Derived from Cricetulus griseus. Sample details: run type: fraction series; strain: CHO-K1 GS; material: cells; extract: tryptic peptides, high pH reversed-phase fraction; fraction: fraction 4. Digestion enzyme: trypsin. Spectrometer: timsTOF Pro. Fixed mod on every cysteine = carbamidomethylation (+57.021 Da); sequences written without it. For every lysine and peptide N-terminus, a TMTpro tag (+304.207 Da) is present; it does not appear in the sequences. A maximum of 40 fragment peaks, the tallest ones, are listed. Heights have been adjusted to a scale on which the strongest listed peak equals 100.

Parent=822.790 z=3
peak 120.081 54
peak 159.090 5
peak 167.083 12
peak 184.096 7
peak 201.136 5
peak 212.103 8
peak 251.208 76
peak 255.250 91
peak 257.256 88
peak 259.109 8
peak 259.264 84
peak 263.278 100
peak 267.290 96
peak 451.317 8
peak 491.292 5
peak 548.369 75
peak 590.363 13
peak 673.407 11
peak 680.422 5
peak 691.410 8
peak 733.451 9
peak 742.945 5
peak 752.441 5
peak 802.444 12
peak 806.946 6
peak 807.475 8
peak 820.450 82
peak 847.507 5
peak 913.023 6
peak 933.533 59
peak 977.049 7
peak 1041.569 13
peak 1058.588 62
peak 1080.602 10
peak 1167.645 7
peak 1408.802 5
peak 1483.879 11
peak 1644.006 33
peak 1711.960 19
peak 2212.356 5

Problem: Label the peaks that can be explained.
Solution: 451.317 y1+ +K, 548.369 y2+ +P, 733.451 y4+ +GQ, 847.507 y5+ +N, 1058.588 y7+ +PN, 491.292 b1+ +W, 590.363 b2+ +V, 691.410 b3+ +T, 820.450 b4+ +E, 933.533 b5+ +I, 1080.602 b6+ +F, 1167.645 b7+ +S, 1041.569 y7-NH3+, 673.407 b3-H2O+, 802.444 b4-H2O+, 120.081 immonium F, 159.090 immonium W

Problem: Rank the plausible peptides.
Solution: {"WVTEIFSQIPNNGQPK": "99%"}

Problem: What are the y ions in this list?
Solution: y1, y2, y4, y5 and y7.

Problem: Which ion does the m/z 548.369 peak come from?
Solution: Identity of m/z 548.369: y2+ - the last 2 residues (PK), charge 1+.

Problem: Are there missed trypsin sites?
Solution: No, none.

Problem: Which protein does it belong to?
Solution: Nardilysin (Nrdc, A0A8C2MUW3), residues 455 to 470.